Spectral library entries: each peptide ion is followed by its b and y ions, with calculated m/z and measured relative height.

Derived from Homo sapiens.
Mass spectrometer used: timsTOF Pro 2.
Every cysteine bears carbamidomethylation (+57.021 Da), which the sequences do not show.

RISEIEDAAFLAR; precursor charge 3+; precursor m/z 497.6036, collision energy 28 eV
m/z: 506.309, rel: 999, id: y4; m/z: 843.421, rel: 497, id: b7;
m/z: 763.410, rel: 432, id: y7; m/z: 985.495, rel: 346, id: b9;
m/z: 599.351, rel: 324, id: b5; m/z: 648.383, rel: 319, id: y6;
m/z: 577.346, rel: 270, id: y5; m/z: 728.394, rel: 270, id: b6;
m/z: 422.214, rel: 265, id: b7^2; m/z: 486.267, rel: 243, id: b4;
m/z: 914.458, rel: 243, id: b8; m/z: 892.452, rel: 238, id: y8

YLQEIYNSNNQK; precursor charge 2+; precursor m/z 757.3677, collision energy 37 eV
m/z: 867.396, rel: 999, id: y7; m/z: 405.213, rel: 853, id: b3;
m/z: 980.480, rel: 365, id: y8; m/z: 534.256, rel: 361, id: b4;
m/z: 704.332, rel: 330, id: y6; m/z: 277.155, rel: 311, id: b2;
m/z: 503.257, rel: 311, id: y4; m/z: 590.289, rel: 273, id: y5;
m/z: 389.214, rel: 261, id: y3; m/z: 1109.522, rel: 261, id: y9;
m/z: 1239.564, rel: 227, id: b10; m/z: 810.403, rel: 219, id: b6;
m/z: 1237.581, rel: 200, id: y10; m/z: 1125.521, rel: 188, id: b9;
m/z: 1350.665, rel: 169, id: y11; m/z: 275.171, rel: 138, id: y2;
m/z: 647.340, rel: 115, id: b5

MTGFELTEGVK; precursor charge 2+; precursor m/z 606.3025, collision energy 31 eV
m/z: 533.293, rel: 999, id: y5; m/z: 979.509, rel: 428, id: y9;
m/z: 1080.557, rel: 418, id: y10; m/z: 432.245, rel: 412, id: y4;
m/z: 290.117, rel: 373, id: b3; m/z: 922.488, rel: 353, id: y8;
m/z: 646.377, rel: 343, id: y6; m/z: 909.402, rel: 298, id: b8;
m/z: 775.420, rel: 293, id: y7; m/z: 679.312, rel: 288, id: b6;
m/z: 966.424, rel: 179, id: b9

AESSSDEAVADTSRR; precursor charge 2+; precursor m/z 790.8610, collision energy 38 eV
m/z: 947.395, rel: 999, id: b10; m/z: 1206.571, rel: 794, id: y11;
m/z: 705.364, rel: 671, id: y6; m/z: 577.210, rel: 588, id: b6;
m/z: 1062.422, rel: 438, id: b11; m/z: 634.327, rel: 424, id: y5;
m/z: 519.300, rel: 370, id: y4; m/z: 876.358, rel: 356, id: b9;
m/z: 1004.512, rel: 274, id: y9; m/z: 804.432, rel: 164, id: y7;
m/z: 1293.603, rel: 137, id: y12

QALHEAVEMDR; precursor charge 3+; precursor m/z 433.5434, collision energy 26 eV
m/z: 649.297, rel: 999, id: y5; m/z: 550.229, rel: 435, id: y4;
m/z: 720.334, rel: 411, id: y6; m/z: 585.782, rel: 329, id: y10^2;
m/z: 849.377, rel: 329, id: y7; m/z: 650.326, rel: 310, id: b6;
m/z: 493.722, rel: 298, id: y8^2; m/z: 421.186, rel: 239, id: y3;
m/z: 450.246, rel: 223, id: b4; m/z: 290.148, rel: 184, id: b5^2;
m/z: 986.436, rel: 172, id: y8; m/z: 579.289, rel: 98, id: b5;
m/z: 550.264, rel: 94, id: y9^2

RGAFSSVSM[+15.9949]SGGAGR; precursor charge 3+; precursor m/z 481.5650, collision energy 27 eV
m/z: 570.759, rel: 999, id: b12^2; m/z: 606.299, rel: 947, id: b6;
m/z: 651.288, rel: 842, id: y7; m/z: 738.320, rel: 782, id: y8;
m/z: 470.221, rel: 678, id: b9^2; m/z: 417.220, rel: 652, id: y5;
m/z: 705.368, rel: 608, id: b7; m/z: 504.252, rel: 599, id: y6;
m/z: 432.235, rel: 530, id: b4; m/z: 360.199, rel: 504, id: y4;
m/z: 606.277, rel: 426, id: b13^2; m/z: 792.400, rel: 295, id: b8;
m/z: 519.267, rel: 217, id: b5

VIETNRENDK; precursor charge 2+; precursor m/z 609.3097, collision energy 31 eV
m/z: 775.369, rel: 999, id: y6; m/z: 1005.460, rel: 507, id: y8;
m/z: 956.480, rel: 395, id: b8; m/z: 876.417, rel: 343, id: y7;
m/z: 661.326, rel: 224, id: y5; m/z: 1071.506, rel: 171, id: b9